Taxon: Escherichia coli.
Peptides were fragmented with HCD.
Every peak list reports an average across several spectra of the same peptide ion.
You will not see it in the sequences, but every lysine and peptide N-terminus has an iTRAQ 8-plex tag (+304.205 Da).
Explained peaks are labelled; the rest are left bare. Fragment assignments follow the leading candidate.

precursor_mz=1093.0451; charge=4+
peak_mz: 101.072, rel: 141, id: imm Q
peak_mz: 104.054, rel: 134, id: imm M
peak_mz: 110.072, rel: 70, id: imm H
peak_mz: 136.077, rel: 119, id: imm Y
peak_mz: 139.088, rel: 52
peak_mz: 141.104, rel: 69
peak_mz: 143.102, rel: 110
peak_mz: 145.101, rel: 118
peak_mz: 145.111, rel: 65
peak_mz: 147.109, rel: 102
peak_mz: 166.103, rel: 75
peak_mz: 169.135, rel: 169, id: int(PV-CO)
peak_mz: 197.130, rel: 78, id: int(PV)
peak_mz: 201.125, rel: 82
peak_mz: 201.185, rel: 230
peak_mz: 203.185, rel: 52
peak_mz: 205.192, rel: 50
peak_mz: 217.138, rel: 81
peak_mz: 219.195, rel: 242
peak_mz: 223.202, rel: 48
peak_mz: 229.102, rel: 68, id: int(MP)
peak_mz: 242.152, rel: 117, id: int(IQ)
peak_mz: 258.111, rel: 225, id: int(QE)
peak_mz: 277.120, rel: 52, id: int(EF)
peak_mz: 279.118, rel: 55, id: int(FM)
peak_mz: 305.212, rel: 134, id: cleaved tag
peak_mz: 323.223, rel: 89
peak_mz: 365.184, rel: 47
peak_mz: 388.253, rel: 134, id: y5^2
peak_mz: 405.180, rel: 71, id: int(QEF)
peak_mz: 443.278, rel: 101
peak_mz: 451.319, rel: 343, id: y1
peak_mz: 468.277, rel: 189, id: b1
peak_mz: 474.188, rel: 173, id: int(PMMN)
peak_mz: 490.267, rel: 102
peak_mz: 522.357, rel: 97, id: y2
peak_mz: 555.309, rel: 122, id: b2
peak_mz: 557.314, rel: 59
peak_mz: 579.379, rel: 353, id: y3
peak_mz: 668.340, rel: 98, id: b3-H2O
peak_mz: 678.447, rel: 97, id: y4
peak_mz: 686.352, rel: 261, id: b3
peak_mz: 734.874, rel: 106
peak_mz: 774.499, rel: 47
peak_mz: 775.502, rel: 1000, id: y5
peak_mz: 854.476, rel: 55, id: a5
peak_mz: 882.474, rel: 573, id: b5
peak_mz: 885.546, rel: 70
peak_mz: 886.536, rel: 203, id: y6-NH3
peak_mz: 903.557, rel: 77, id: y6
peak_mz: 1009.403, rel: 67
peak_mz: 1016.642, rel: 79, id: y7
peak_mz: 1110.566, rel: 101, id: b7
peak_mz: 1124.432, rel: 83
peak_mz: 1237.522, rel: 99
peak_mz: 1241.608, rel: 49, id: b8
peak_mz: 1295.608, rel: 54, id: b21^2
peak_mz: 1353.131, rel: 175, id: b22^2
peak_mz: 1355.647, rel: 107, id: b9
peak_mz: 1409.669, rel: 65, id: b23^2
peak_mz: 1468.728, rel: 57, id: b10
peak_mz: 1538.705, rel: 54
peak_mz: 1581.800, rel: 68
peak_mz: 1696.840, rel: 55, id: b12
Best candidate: YSMPVPMMNIIN(deam)GGEHADNNVDIQEFMIQPVGAK
Confidence in the match: 75%
Alternative assignments: YSMPVPMMNIINGGEHADN(deam)NVDIQEFMIQPVGAK - 10%; YSMPVPMMNIINGGEHADNN(deam)VDIQEFMIQPVGAK - 10%
The site of the modification is ambiguous.